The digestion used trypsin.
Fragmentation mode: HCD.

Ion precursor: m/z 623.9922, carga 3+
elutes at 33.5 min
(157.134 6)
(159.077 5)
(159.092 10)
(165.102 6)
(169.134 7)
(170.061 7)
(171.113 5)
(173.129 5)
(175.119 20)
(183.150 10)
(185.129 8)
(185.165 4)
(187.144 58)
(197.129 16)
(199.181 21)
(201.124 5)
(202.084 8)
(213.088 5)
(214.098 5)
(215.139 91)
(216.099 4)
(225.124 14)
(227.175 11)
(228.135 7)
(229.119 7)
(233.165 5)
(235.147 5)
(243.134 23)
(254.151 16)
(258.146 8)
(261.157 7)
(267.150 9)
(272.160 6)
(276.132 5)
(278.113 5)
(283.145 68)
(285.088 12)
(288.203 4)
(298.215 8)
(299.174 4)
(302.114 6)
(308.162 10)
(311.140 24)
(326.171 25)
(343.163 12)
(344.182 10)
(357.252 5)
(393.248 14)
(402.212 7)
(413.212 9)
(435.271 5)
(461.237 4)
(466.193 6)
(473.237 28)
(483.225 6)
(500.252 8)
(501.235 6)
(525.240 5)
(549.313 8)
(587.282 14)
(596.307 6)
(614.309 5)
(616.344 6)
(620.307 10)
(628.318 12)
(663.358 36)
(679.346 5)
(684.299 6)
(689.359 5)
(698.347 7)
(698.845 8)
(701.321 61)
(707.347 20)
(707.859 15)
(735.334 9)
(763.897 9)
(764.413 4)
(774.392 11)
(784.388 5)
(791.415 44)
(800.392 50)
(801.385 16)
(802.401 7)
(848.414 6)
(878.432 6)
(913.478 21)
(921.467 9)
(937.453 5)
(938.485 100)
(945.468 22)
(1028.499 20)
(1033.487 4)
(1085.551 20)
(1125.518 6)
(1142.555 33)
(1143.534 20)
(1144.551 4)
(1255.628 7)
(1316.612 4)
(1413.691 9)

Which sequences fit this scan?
{"ELTIGTLNDLVNSSHEK": 0.99}

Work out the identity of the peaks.
413.21 y3; 500.25 y4; 587.28 y5; 701.32 y6; 800.39 y7; 913.48 y8; 1028.50 y9; 1142.56 y10; 1255.63 y11; 628.32 y11^2; 1413.69 y13; 707.35 y13^2; 763.90 y14^2; 243.13 b2; 344.18 b3; 258.15 y2-18; 483.23 y4-17; 684.30 y6-17; 1125.52 y10-17; 698.35 y13-18^2; 698.85 y13-17^2; 225.12 b2-18; 326.17 b3-18; 215.14 a2; 254.15 TIG-18 internal; 272.16 TIG internal; 343.16 LND internal

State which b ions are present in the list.
b2 and b3.

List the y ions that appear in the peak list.
y3, y4, y5, y6, y7, y8, y9, y10, y11, y13 and y14.

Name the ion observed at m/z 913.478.
The identity of the m/z 913.478 peak is y8: the last 8 residues (LVNSSHEK), charge 1+.

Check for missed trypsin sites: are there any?
Count: 0.